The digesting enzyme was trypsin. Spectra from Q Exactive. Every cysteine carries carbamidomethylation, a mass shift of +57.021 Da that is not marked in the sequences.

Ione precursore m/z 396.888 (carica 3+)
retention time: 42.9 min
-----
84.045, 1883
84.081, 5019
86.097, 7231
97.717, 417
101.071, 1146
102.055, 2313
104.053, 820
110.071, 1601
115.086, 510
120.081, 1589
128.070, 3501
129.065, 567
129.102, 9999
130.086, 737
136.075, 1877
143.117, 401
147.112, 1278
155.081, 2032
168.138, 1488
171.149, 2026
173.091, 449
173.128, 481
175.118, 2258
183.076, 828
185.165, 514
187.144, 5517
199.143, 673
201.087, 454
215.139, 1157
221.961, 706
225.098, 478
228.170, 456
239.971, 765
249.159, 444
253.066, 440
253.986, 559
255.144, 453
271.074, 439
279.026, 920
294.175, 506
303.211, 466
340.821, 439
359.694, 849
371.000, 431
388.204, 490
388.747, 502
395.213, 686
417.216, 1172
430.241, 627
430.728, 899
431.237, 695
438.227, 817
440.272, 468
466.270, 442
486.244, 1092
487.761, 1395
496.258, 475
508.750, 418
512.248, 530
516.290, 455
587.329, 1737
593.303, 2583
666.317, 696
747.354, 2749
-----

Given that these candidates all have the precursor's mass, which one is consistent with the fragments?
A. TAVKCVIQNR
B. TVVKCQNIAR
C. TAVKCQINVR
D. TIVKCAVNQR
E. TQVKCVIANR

D
The counts of b and y ions that match are 4 for A, 1 for B, 3 for C, 8 for D and 1 for E.

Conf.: 99%
Fragment assignments:
- y1+, 175.118
- y3+, 417.216
- y4+, 516.290
- y5+, 587.329
- y6+, 747.354
- y7++, 438.227
- y8++, 487.761
- b2+, 215.139
- a2+, 187.144
- immonium Q-NH3, 84.045
- immonium K-NH3, 84.081
- immonium L/I, 86.097
- immonium Q, 101.071